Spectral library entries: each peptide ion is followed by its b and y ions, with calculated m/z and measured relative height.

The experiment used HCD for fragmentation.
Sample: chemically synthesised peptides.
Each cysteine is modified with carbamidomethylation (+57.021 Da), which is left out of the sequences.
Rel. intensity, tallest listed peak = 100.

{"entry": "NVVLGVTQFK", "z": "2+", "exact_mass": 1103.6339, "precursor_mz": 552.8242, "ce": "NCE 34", "ms2": [[147.113,28,"y1"],[214.119,100,"b2"],[294.181,20,"y2"],[313.187,46,"b3"],[340.192,4,"y6++"],[422.240,9,"y3"],[523.287,33,"y4"],[622.356,8,"y5"],[679.377,88,"y6"],[792.461,79,"y7"],[891.530,68,"y8"]]}

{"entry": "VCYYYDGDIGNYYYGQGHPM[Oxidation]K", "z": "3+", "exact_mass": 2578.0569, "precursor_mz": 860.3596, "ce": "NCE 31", "ms2": [[147.113,17,"y1"],[294.148,19,"y2"],[385.684,3,"y7++"],[391.201,100,"y3"],[467.216,4,"y8++"],[528.260,3,"y4"],[548.748,6,"y9++"],[585.281,17,"y5"],[586.233,1,"b4"],[687.301,10,"y11++"],[713.340,7,"y6"],[715.812,21,"y12++"],[770.361,68,"y7"],[772.354,6,"y13++"],[858.378,14,"y15++"],[915.891,12,"y16++"],[921.345,5,"b7"],[933.425,46,"y8"],[997.423,20,"y17++"],[1036.372,2,"b8"],[1094.939,1,"b18++"],[1096.488,58,"y9"],[1160.486,6,"y19++"],[1206.477,2,"b10"],[1259.551,21,"y10"],[1373.594,7,"y11"],[1430.616,30,"y12"],[1543.700,2,"y13"],[1830.775,2,"y16"]]}

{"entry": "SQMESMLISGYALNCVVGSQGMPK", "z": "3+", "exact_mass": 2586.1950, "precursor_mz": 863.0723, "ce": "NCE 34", "ms2": [[147.113,28,"y1"],[188.107,4,"y3++"],[216.098,56,"b2"],[244.166,100,"y2"],[347.138,8,"b3"],[375.206,7,"y3"],[432.228,16,"y4"],[476.181,11,"b4"],[560.286,6,"y5"],[563.213,5,"b5"],[647.318,17,"y6"],[694.253,7,"b6"],[704.340,75,"y7"],[803.408,69,"y8"],[807.338,18,"b7"],[902.476,30,"y9"],[920.422,9,"b8"],[1062.507,24,"y10"],[1064.475,8,"b10"],[1176.550,31,"y11"],[1289.634,12,"y12"],[1298.576,5,"b12"],[1360.671,9,"y13"]]}